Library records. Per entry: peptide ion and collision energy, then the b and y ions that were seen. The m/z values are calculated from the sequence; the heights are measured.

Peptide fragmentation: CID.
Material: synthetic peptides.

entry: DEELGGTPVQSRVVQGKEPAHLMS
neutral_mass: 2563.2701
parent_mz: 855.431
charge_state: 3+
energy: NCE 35
mz: [245.077, 374.119, 487.233, 544.225, 655.323, 684.841, 702.294, 726.393, 734.376, 769.909, 784.366, 798.405, 833.938, 883.473, 912.461, 931.999, 955.484, 969.482, 982.523, 1011.033, 1039.529, 1096.086, 1097.541, 1108.059, 1160.608, 1164.601, 1196.609]
relInt: [2, 18, 8, 3, 7, 10, 8, 3, 3, 5, 3, 2, 3, 3, 5, 100, 10, 8, 10, 46, 71, 51, 25, 20, 13, 10, 2]
assignment: ["b2", "b3", "y4", "b5", "y6", "b13(2+)", "b7", "y13(2+)", "b14(2+)", "y14(2+)", "y7", "b15(2+)", "y15(2+)", "y16(2+)", "y8", "y17(2+)", "b18(2+)", "y9", "y18(2+)", "y19(2+)", "b20(2+)", "y21(2+)", "y10", "b21(2+)", "y22(2+)", "b22(2+)", "y11"]

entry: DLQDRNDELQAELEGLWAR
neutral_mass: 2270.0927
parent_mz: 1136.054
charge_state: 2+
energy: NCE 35
mz: [432.235, 602.341, 628.305, 714.323, 731.383, 742.348, 844.468, 857.375, 900.455, 957.969, 973.510, 986.417, 1013.479, 1021.998, 1044.547, 1078.540, 1099.501, 1172.606, 1227.560, 1285.690, 1298.597, 1414.733, 1427.640, 1529.759, 1540.724, 1643.802, 1669.766, 1839.872]
relInt: [2, 20, 2, 1, 3, 9, 14, 31, 62, 3, 4, 8, 3, 2, 7, 100, 3, 4, 4, 13, 2, 33, 8, 3, 2, 4, 11, 2]
assignment: ["y3", "y5", "b5", "b12(2+)", "y6", "b6", "y7", "b7", "y15(2+)", "y16(2+)", "y8", "b8", "b17(2+)", "y17(2+)", "y9", "y18(2+)", "b9", "y10", "b10", "y11", "b11", "y12", "b12", "y13", "b13", "y14", "b14", "b16"]

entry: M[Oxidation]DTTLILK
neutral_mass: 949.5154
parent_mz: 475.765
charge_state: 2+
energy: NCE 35
mz: [147.113, 260.197, 263.070, 364.117, 373.281, 486.365, 578.249, 587.413, 688.460, 691.333, 803.487, 804.417]
relInt: [20, 85, 100, 15, 45, 25, 15, 55, 100, 25, 35, 30]
assignment: ["y1", "y2", "b2", "b3", "y3", "y4", "b5", "y5", "y6", "b6", "y7", "b7"]

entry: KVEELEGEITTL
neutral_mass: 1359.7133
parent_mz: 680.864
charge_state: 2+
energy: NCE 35
mz: [233.150, 334.197, 357.213, 447.281, 457.727, 486.256, 514.269, 564.793, 576.324, 599.340, 615.317, 633.345, 728.383, 762.388, 785.404, 875.472, 914.447, 1004.515, 1027.531, 1128.578, 1133.557, 1229.626]
relInt: [25, 23, 8, 16, 2, 15, 7, 25, 7, 46, 49, 34, 51, 28, 13, 15, 61, 10, 100, 90, 5, 8]
assignment: ["y2", "y3", "b3", "y4", "b8(2+)", "b4", "b9(2+)", "b10(2+)", "y5", "b5", "b11(2+)", "y6", "b6", "y7", "b7", "y8", "b8", "y9", "b9", "b10", "y10", "b11"]

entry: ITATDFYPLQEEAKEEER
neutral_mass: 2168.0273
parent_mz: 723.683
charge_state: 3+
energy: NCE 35
mz: [215.139, 304.162, 387.224, 502.251, 649.319, 761.379, 812.383, 891.913, 933.444, 1019.464, 1028.479]
relInt: [7, 3, 3, 7, 7, 100, 3, 48, 3, 14, 62]
assignment: ["b2", "y2", "b4", "b5", "b6", "y6", "b7", "y14(2+)", "b16(2+)", "y8", "y17(2+)"]

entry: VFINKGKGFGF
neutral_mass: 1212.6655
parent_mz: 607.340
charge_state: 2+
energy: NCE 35
mz: [223.108, 247.144, 360.228, 370.176, 370.708, 427.198, 474.271, 484.272, 496.290, 524.801, 555.293, 557.806, 612.314, 659.388, 740.409, 787.482, 844.504, 854.452, 967.536, 991.572, 1048.594, 1114.604]
relInt: [11, 46, 8, 5, 3, 18, 10, 100, 11, 22, 8, 84, 22, 5, 29, 20, 5, 72, 62, 7, 3, 2]
assignment: ["y2", "b2", "b3", "y3", "y7(2+)", "y4", "b4", "y9(2+)", "b9(2+)", "b10(2+)", "y5", "y10(2+)", "y6", "b6", "y7", "b7", "b8", "y8", "y9", "b9", "b10", "y10"]